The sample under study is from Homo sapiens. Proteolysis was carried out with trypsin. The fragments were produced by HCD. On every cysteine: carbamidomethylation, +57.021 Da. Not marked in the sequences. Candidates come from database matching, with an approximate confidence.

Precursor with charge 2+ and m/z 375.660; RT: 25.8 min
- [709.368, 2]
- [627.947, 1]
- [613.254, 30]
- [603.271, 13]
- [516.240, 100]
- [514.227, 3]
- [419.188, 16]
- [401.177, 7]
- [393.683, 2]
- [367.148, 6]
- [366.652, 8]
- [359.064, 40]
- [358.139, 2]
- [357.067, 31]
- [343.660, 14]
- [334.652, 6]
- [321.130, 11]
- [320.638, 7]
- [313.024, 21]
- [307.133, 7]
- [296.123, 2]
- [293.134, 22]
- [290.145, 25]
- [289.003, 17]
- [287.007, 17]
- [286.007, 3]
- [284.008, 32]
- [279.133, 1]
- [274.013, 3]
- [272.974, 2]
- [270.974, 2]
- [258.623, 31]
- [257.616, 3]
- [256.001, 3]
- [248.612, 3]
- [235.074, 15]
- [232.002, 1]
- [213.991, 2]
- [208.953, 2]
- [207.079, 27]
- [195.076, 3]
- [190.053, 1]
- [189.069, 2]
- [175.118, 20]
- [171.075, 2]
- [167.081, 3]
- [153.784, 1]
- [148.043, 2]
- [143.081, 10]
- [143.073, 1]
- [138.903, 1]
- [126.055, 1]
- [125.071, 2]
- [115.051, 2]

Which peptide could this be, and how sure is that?
M[+15.9949]SPEDR
Posterior probability: 0.90

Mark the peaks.
171.075 [b2-CH4SO+], 175.118 [y1+], 207.079 [a2+], 235.074 [b2+], 258.623 [y4++], 290.145 [y2+], 293.134 [y5-H2O++], 343.660 [precursor-CH4SO++], 366.652 [precursor-H2O++], 401.177 [y3-H2O+], 419.188 [y3+], 516.240 [y4+], 603.271 [y5+]